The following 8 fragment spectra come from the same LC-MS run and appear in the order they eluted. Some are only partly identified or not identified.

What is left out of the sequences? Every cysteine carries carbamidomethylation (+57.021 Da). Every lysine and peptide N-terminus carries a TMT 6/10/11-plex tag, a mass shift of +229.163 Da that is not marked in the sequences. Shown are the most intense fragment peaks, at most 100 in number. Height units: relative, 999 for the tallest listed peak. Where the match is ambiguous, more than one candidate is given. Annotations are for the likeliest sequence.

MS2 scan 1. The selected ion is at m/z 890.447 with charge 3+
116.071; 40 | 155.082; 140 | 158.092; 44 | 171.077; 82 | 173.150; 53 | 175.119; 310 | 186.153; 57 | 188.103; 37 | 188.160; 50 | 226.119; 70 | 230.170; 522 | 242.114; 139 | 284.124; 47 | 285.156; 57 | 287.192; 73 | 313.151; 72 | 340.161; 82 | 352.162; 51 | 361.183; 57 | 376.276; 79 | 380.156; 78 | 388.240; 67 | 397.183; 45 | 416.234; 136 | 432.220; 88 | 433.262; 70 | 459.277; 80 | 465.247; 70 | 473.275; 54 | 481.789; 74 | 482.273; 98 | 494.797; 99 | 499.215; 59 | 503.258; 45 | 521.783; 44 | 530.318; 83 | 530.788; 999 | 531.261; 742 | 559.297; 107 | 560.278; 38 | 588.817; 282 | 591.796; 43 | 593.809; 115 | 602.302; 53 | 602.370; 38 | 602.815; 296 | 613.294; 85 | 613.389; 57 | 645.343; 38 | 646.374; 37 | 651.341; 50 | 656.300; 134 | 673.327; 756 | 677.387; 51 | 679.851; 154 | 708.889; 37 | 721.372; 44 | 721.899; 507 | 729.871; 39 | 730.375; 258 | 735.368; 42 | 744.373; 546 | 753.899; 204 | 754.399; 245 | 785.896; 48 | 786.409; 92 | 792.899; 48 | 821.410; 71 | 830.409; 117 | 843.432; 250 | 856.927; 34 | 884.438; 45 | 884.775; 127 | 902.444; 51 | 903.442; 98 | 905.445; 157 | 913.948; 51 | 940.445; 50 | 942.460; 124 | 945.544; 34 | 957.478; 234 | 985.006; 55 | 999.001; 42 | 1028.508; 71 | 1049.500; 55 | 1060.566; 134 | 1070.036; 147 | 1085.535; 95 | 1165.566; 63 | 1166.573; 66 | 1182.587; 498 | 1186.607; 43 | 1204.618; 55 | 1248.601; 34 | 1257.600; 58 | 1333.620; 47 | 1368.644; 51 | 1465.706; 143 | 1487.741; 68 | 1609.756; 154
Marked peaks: 175.119 (y1) | 361.183 (y3) | 432.220 (y4) | 503.258 (y5) | 560.278 (y6) | 673.327 (y7) | 786.409 (y8) | 843.432 (y9) | 957.478 (y10) | 1028.508 (y11) | 1085.535 (y12) | 1182.587 (y13) | 591.796 (y13(2+)) | 1368.644 (y15) | 1465.706 (y16) | 1609.756 (y18) | 1070.036 (y21(2+)) | 287.192 (b1) | 416.234 (b2) | 531.261 (b3) | 945.544 (b5) | 473.275 (b5(2+)) | 1060.566 (b6) | 530.788 (b6(2+)) | 559.297 (b7(2+)) | 1204.618 (b8) | 602.815 (b8(2+)) | 651.341 (b9(2+)) | 679.851 (b10(2+)) | 1487.741 (b11) | 744.373 (b11(2+)) | 792.899 (b12(2+)) | 821.410 (b13(2+)) | 856.927 (b14(2+)) | 913.948 (b15(2+)) | 942.460 (b16(2+)) | 999.001 (b17(2+)) | 158.092 (y1-17) | 656.300 (y7-17) | 940.445 (y10-17) | 1165.566 (y13-17) | 521.783 (b6-18(2+)) | 1186.607 (b8-18) | 593.809 (b8-18(2+)) | 735.368 (b11-18(2+)) | 388.240 (a2) | 884.438 (p-18(3+)) | 884.775 (p-17(3+)) | 155.082 (int(PG)) | 171.077 (int(P[Oxidation]G)) | 226.119 (int(PGA)) | 242.114 (int(GSP)) | 284.124 (int(PGE)) | 285.156 (int(NGL)) | 313.151 (int(P[Oxidation]GAA)) | 340.161 (int(PGAN)) | 397.183 (int(PGANG)) | 499.215 (int(P[Oxidation]GAAGE)) | 645.343 (int(DGKD)) | 230.170 (tag ion) | 1166.573 (y13-17+i)
Best candidate: GEDGKDGSPGEPGANGLP[Oxidation]GAAGER
P(correct): 0.90
Explained intensity: 71%

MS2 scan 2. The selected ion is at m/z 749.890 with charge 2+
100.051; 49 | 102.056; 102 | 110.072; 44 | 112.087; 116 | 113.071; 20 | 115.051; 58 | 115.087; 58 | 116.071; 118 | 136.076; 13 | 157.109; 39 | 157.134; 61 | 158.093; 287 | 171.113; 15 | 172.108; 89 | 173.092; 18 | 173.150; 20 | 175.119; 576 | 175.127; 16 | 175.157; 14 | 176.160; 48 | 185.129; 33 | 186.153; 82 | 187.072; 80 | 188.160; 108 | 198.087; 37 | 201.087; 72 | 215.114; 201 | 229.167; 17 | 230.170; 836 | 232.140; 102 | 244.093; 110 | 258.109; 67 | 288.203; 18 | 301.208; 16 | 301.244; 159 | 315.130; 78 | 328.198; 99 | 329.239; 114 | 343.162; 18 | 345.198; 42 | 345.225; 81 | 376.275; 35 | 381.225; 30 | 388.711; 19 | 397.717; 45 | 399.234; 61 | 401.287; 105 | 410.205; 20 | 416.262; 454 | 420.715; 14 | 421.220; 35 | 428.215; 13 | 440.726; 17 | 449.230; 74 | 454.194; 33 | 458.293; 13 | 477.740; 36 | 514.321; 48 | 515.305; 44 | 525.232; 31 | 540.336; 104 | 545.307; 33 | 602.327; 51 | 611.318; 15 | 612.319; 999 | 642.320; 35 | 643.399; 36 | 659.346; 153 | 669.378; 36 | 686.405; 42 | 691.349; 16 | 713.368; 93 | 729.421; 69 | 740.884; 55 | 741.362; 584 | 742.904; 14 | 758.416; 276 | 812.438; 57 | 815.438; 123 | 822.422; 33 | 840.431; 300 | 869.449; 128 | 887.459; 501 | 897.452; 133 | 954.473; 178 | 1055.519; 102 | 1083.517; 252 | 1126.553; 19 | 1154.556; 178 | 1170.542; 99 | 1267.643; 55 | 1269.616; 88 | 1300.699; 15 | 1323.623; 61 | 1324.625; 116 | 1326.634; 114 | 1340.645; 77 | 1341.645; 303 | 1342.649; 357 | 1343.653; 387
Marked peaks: 175.119 (y1) | 232.140 (y2) | 345.225 (y3) | 416.262 (y4) | 545.307 (y5) | 602.327 (y6) | 659.346 (y7) | 758.416 (y8) | 887.459 (y9) | 1170.542 (y12) | 329.239 (b1) | 612.319 (b4) | 741.362 (b5) | 840.431 (b6) | 897.452 (b7) | 954.473 (b8) | 1083.517 (b9) | 1154.556 (b10) | 1267.643 (b11) | 157.109 (y1-18) | 158.093 (y1-17) | 215.114 (y2-17) | 328.198 (y3-17) | 399.234 (y4-17) | 642.320 (y7-17) | 869.449 (y9-18) | 1055.519 (y11-18) | 822.422 (b6-18) | 301.244 (a1) | 713.368 (a5) | 812.438 (a6) | 1126.553 (a10) | 740.884 (p-18(2+)) | 115.051 (int(GG)) | 157.134 (int(AL-28)) | 171.113 (int(LG)) | 173.092 (int(EA-28)) | 185.129 (int(AL)) | 187.072 (int(AD)) | 201.087 (int(EA)) | 244.093 (int(GGE)) | 258.109 (int(GEA)) | 315.130 (int(GGEA)) | 343.162 (int(EVGG)) | 102.056 (imm. E) | 112.087 (imm. R-17) | 230.170 (tag ion)
Best candidate: VN[Ammonia-loss]ADEVGGEALGR
P(correct): 0.60
Alternatives: none of these (0.40)

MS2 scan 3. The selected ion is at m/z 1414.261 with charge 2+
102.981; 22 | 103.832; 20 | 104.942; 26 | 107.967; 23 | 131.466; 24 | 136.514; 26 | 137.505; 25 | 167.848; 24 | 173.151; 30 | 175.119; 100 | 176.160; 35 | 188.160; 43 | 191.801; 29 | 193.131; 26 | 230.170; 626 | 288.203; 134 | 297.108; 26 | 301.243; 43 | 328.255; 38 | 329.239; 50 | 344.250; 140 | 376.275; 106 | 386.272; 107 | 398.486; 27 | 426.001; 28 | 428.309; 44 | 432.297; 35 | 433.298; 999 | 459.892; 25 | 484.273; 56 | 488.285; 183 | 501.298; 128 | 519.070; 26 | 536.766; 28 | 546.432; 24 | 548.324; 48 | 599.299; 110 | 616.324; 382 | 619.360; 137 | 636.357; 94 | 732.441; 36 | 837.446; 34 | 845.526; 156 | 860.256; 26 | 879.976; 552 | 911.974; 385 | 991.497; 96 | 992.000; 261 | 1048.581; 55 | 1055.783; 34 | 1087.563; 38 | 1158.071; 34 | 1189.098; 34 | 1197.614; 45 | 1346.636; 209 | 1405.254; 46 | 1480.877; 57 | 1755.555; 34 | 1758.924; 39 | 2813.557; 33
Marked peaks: 376.275 (y1) | 433.298 (y2) | 548.324 (y3) | 619.360 (y4) | 732.441 (y5) | 845.526 (y6) | 1480.877 (y9) | 386.272 (b1) | 501.298 (b2) | 616.324 (b3) | 1087.563 (b7) | 1346.636 (b10) | 991.497 (b13(2+)) | 1197.614 (b17(2+)) | 484.273 (b2-17) | 599.299 (b3-17) | 1189.098 (b17-17(2+)) | 1405.254 (p-17(2+)) | 636.357 (int(DKY)) | 230.170 (tag ion) | 992.000 (b13(2+)+i)
Best candidate: RDDQTLESGDKYDIIADGK picked at isotope +1
P(correct): 0.99
Explained intensity: 60%

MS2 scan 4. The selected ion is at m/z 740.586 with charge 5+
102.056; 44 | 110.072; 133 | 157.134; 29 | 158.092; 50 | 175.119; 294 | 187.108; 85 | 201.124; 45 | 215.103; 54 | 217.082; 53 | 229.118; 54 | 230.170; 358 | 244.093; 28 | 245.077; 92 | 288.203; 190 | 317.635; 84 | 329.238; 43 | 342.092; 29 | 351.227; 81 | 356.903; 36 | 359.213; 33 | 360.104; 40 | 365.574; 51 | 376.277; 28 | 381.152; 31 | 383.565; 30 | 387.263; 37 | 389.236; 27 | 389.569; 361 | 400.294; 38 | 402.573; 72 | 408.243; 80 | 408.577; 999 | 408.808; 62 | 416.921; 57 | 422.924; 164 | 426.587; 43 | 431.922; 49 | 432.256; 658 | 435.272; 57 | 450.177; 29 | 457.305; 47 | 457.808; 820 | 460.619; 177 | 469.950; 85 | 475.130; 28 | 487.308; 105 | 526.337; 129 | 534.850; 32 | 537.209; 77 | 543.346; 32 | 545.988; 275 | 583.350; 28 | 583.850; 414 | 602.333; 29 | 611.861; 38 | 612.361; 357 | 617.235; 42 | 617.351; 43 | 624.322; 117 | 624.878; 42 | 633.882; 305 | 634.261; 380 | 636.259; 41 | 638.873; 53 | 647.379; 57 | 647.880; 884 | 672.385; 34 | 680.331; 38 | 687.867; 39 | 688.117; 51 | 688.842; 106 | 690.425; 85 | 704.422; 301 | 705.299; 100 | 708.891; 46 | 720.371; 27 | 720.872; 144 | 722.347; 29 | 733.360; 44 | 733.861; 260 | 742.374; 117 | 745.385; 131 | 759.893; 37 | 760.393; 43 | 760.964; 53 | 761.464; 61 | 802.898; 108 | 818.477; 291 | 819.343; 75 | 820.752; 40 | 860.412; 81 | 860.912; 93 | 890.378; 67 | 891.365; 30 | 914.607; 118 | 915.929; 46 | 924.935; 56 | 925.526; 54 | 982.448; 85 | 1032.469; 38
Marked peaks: 175.119 (y1) | 450.177 (y3) | 537.209 (y4) | 634.261 (y5) | 317.635 (y5(2+)) | 705.299 (y6) | 819.343 (y7) | 890.378 (y8) | 624.322 (y9(2+)) | 688.842 (y10(2+)) | 745.385 (y11(2+)) | 802.898 (y12(2+)) | 860.412 (y13(2+)) | 924.935 (y14(2+)) | 982.448 (y15(2+)) | 329.238 (b1) | 400.294 (b3(2+)) | 914.607 (b4) | 457.808 (b4(2+)) | 526.337 (b5(2+)) | 351.227 (b5(3+)) | 583.850 (b6(2+)) | 389.569 (b6(3+)) | 612.361 (b7(2+)) | 408.577 (b7(3+)) | 647.880 (b8(2+)) | 432.256 (b8(3+)) | 704.422 (b9(2+)) | 469.950 (b9(3+)) | 760.964 (b10(2+)) | 818.477 (b11(2+)) | 545.988 (b11(3+)) | 925.526 (b13(2+)) | 617.351 (b13(3+)) | 158.092 (y1-17) | 617.235 (y5-17) | 680.331 (y10-17(2+)) | 915.929 (y14-18(2+)) | 638.873 (b8-18(2+)) | 187.108 (int(DV-28)) | 201.124 (int(LD-28)) | 215.103 (int(DV)) | 217.082 (int(DE-28)) | 229.118 (int(LD)) | 244.093 (int(DGA)) | 245.077 (int(DE)) | 342.092 (int(DED-18)) | 360.104 (int(DED)) | 381.152 (int(HDGA)) | 475.130 (int(DEDD)) | 487.308 (int(EK)) | 543.346 (int(KAN)) | 672.385 (int(EKAN)) | 102.056 (imm. E) | 110.072 (imm. H) | 230.170 (tag ion) | 761.464 (b10(2+)+i) | 860.912 (y13(2+)+i)
Best candidate: VKLDHDGAILDVDEDDIEKANAPSCDR picked at isotope +1
P(correct): 0.99
Explained intensity: 77%

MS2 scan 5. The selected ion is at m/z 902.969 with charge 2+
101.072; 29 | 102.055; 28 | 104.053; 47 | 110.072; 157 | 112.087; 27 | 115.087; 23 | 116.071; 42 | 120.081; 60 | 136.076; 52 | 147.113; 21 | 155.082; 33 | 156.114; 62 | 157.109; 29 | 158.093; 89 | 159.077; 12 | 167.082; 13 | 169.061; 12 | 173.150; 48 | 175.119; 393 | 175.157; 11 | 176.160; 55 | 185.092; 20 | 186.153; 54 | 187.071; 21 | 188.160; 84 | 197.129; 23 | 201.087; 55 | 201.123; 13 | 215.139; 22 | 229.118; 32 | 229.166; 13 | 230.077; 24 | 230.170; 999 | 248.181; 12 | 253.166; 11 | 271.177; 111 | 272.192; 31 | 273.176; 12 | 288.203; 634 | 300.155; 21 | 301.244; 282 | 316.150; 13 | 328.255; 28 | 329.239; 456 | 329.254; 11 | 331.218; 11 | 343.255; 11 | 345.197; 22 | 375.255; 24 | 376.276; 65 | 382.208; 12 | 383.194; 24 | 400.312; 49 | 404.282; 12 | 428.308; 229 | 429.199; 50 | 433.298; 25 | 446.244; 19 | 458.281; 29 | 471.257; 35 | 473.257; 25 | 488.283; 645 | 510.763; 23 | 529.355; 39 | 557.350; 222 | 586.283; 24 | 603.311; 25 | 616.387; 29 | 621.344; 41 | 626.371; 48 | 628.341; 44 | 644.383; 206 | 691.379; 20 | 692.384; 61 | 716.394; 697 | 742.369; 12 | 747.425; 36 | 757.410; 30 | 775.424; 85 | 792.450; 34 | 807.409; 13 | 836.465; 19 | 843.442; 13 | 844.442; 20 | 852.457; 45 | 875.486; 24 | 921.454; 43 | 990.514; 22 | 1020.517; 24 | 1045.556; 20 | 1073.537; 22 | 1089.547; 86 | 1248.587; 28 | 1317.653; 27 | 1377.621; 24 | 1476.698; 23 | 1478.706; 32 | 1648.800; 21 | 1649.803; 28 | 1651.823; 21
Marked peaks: 175.119 (y1) | 288.203 (y2) | 488.283 (y4) | 603.311 (y5) | 716.394 (y6) | 1248.587 (y11) | 1377.621 (y12) | 1476.698 (y13) | 329.239 (b1) | 428.308 (b2) | 557.350 (b3) | 644.383 (b4) | 1089.547 (b8) | 1317.653 (b10) | 157.109 (y1-18) | 158.093 (y1-17) | 271.177 (y2-17) | 471.257 (y4-17) | 586.283 (y5-17) | 626.371 (b4-18) | 301.244 (a1) | 400.312 (a2) | 529.355 (a3) | 616.387 (a4) | 159.077 (int(DA-28)) | 187.071 (int(DA)) | 197.129 (int(TL-18)) | 201.087 (int(AE)) | 201.123 (int(VE-28)) | 215.139 (int(TL)) | 229.118 (int(VE)) | 300.155 (int(LDA)) | 316.150 (int(VES)) | 429.199 (int(LDAE)) | 101.072 (imm. Q) | 102.055 (imm. E) | 104.053 (imm. M) | 112.087 (imm. R-17) | 230.170 (tag ion)
Best candidate: VVESM[Oxidation]QS[Dehydrated]TLDAEIR
P(correct): 0.55
Alternatives: VVESM[Oxidation]QST[Dehydrated]LDAEIR (0.30); none of these (0.15)
The peaks do not settle the modification site.

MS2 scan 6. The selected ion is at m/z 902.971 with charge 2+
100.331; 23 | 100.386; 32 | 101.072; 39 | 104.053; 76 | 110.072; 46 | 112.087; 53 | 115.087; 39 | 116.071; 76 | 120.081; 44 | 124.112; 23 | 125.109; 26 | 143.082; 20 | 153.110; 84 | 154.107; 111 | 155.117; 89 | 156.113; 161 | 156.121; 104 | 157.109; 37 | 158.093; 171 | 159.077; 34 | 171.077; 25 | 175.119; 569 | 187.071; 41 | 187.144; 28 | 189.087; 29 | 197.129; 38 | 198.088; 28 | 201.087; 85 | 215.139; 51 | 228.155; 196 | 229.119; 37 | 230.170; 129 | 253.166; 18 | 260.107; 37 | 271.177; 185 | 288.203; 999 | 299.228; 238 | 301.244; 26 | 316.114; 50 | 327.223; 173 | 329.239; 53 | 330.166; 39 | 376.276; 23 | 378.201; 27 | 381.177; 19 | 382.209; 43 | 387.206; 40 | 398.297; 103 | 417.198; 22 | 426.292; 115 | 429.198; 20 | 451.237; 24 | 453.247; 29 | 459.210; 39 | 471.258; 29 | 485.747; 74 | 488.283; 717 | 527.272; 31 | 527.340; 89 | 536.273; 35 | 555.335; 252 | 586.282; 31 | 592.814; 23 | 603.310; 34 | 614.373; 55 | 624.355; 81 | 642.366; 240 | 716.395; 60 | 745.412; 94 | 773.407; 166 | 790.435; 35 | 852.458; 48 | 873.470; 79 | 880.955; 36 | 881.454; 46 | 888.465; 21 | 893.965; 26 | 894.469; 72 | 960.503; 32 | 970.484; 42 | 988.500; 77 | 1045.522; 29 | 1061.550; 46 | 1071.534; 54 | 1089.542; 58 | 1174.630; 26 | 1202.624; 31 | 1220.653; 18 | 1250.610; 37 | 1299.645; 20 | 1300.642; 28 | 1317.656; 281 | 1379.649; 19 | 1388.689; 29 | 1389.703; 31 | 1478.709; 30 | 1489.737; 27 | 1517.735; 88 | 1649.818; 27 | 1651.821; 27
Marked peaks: 175.119 (y1) | 288.203 (y2) | 488.283 (y4) | 603.310 (y5) | 716.395 (y6) | 329.239 (b1) | 773.407 (b5) | 988.500 (b7) | 1089.542 (b8) | 1202.624 (b9) | 1317.656 (b10) | 1388.689 (b11) | 1517.735 (b12) | 157.109 (y1-18) | 158.093 (y1-17) | 271.177 (y2-17) | 471.258 (y4-17) | 586.282 (y5-17) | 970.484 (b7-18) | 1071.534 (b8-18) | 1299.645 (b10-18) | 301.244 (a1) | 745.412 (a5) | 960.503 (a7) | 1061.550 (a8) | 1174.630 (a9) | 1489.737 (a12) | 893.965 (p-18(2+)) | 159.077 (int(DA-28)) | 171.077 (int(ST-18)) | 187.071 (int(DA)) | 187.144 (int(TL-28)) | 189.087 (int(ST)) | 197.129 (int(TL-18)) | 201.087 (int(AE)) | 215.139 (int(TL)) | 229.119 (int(VE)) | 316.114 (int(DAE)) | 330.166 (int(TLD)) | 417.198 (int(STLD)) | 429.198 (int(LDAE)) | 101.072 (imm. Q) | 104.053 (imm. M) | 112.087 (imm. R-17) | 230.170 (tag ion) | 1300.642 (b10-18+i) | 1389.703 (b11+i)
Best candidate: VVES[Dehydrated]M[Oxidation]QSTLDAEIR
P(correct): 0.60
Alternatives: VVE[Dehydrated]SM[Oxidation]QSTLDAEIR (0.30)
The peaks do not settle the modification site.

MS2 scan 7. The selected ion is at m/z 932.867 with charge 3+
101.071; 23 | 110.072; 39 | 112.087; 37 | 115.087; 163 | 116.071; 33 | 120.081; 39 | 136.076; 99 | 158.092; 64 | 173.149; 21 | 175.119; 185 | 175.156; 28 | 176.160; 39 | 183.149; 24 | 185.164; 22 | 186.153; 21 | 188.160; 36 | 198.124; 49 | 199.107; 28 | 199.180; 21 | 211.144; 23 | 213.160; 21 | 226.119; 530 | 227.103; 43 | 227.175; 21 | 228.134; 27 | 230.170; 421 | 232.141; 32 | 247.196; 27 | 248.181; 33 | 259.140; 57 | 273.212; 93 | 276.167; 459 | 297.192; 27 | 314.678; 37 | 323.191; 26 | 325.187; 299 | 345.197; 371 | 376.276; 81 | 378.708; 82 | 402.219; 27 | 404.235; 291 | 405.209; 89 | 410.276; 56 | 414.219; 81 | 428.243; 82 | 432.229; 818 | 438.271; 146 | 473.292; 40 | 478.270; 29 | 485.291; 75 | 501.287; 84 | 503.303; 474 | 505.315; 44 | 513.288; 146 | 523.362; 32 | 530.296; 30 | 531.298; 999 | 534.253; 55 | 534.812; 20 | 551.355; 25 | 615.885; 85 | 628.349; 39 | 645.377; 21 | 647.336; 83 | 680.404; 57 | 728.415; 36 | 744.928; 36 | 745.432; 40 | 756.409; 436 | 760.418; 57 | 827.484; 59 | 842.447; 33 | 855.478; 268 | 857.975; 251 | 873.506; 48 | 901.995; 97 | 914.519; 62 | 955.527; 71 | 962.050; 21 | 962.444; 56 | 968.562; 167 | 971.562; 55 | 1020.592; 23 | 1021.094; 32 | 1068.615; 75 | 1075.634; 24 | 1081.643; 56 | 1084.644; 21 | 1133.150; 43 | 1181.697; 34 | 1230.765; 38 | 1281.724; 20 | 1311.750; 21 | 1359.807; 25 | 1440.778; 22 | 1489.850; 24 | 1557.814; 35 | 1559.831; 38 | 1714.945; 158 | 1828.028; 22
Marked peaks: 175.119 (y1) | 276.167 (y2) | 405.209 (y3) | 534.253 (y4) | 647.336 (y5) | 760.418 (y6) | 873.506 (y7) | 1230.765 (y8) | 615.885 (y8(2+)) | 1359.807 (y9) | 680.404 (y9(2+)) | 744.928 (y10(2+)) | 1714.945 (y12) | 857.975 (y12(2+)) | 1828.028 (y13) | 914.519 (y13(2+)) | 1020.592 (y15(2+)) | 1133.150 (y17(2+)) | 345.197 (b1) | 432.229 (b2) | 531.298 (b3) | 628.349 (b4) | 756.409 (b5) | 855.478 (b6) | 968.562 (b7) | 1081.643 (b8) | 962.050 (b13(2+)) | 158.092 (y1-17) | 259.140 (y2-17) | 414.219 (b2-18) | 513.288 (b3-18) | 404.235 (a2) | 503.303 (a3) | 728.415 (a5) | 827.484 (a6) | 183.149 (int(LP-28)) | 185.164 (int(VL-28)) | 198.124 (int(PQ-28)) | 199.107 (int(PE-28)) | 199.180 (int(LL-28)) | 211.144 (int(LP)) | 213.160 (int(VL)) | 226.119 (int(PQ)) | 227.103 (int(PE)) | 227.175 (int(LL)) | 228.134 (int(QV)) | 325.187 (int(VPQ)) | 438.271 (int(PQVL)) | 551.355 (int(PQVLL)) | 842.447 (int(PEEEK)) | 955.527 (int(PEEEKL)) | 101.071 (imm. Q) | 112.087 (imm. R-17) | 230.170 (tag ion) | 745.432 (y10(2+)+i) | 1021.094 (y15(2+)+i)
Best candidate: DSVPQVLLPEEEKLIIEETR picked at isotope +1
P(correct): 0.99
Explained intensity: 80%

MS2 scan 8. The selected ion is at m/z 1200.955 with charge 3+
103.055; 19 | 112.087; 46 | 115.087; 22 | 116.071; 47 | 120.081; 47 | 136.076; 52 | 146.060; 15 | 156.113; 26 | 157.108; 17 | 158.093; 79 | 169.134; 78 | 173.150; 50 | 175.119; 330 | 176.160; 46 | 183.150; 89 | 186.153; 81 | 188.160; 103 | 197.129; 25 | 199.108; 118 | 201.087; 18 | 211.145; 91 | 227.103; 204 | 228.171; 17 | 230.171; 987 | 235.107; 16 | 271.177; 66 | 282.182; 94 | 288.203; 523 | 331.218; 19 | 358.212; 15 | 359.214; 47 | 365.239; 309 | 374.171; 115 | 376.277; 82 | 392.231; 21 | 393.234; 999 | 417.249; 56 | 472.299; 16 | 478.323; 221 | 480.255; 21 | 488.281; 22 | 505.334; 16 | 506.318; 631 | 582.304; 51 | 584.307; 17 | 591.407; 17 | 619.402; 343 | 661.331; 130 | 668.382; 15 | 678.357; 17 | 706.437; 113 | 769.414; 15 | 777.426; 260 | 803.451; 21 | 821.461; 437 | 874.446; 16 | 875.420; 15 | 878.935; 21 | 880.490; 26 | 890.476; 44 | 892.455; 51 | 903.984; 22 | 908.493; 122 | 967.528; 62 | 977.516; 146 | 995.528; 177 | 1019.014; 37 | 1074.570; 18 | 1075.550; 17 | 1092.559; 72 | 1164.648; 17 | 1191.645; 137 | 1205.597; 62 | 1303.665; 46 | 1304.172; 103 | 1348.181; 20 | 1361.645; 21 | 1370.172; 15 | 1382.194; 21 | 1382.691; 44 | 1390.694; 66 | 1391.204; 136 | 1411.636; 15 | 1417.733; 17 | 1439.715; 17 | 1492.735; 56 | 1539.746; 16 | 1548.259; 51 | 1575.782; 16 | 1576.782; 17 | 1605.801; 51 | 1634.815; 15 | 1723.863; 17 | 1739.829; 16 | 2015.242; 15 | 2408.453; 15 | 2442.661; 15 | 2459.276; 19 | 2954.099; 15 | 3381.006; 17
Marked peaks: 175.119 (y1) | 288.203 (y2) | 417.249 (y3) | 488.281 (y4) | 678.357 (y5) | 777.426 (y6) | 892.455 (y7) | 1019.014 (y17(2+)) | 1205.597 (y20(2+)) | 1303.665 (y22(2+)) | 1390.694 (y24(2+)) | 1548.259 (y27(2+)) | 393.234 (b1) | 506.318 (b2) | 619.402 (b3) | 706.437 (b4) | 821.461 (b5) | 908.493 (b6) | 995.528 (b7) | 1191.645 (b9) | 1417.733 (b11) | 157.108 (y1-18) | 158.093 (y1-17) | 271.177 (y2-17) | 661.331 (y5-17) | 874.446 (y7-18) | 875.420 (y7-17) | 1361.645 (y11-17) | 1575.782 (y13-17) | 1382.194 (y24-17(2+)) | 1439.715 (y25-17(2+)) | 1539.746 (y27-17(2+)) | 803.451 (b5-18) | 890.476 (b6-18) | 977.516 (b7-18) | 1074.570 (b8-18) | 365.239 (a1) | 478.323 (a2) | 591.407 (a3) | 967.528 (a7) | 169.134 (int(PV-28)) | 183.150 (int(PL-28)) | 197.129 (int(PV)) | 199.108 (int(PE-28)) | 201.087 (int(AE)) | 211.145 (int(PL)) | 227.103 (int(PE)) | 235.107 (int(AY)) | 282.182 (int(PLA)) | 358.212 (int(FPL)) | 374.171 (int(PEF)) | 584.307 (int(PEFPL)) | 112.087 (imm. R-17) | 120.081 (imm. F) | 136.076 (imm. Y) | 230.171 (tag ion) | 1304.172 (y22(2+)+i) | 1382.691 (y24-17(2+)+i) | 1391.204 (y24(2+)+i) | 1576.782 (y13-17+i)
Best candidate: YILSDSSPVPEFPLAYLTSENRDVW[Trp->Kynurenin]AELR
P(correct): 0.90
Explained intensity: 87%

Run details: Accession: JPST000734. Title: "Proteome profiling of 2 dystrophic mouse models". Taxonomy: Mus musculus. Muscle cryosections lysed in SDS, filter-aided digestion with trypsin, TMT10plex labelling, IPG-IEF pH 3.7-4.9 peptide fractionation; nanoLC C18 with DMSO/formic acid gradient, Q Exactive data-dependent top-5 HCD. Recorded for this sample: strain: C57BL/6 background; material: tibialis anterior muscle; health: mixed: healthy and Duchenne muscular dystrophy models; multiplexed genotypes: wild type, mdx, mdx52 (3 mice each); fraction: IEF fraction 24. Enzyme used for proteolysis: trypsin. Peptides were fragmented with HCD and the spectra were recorded on Q Exactive.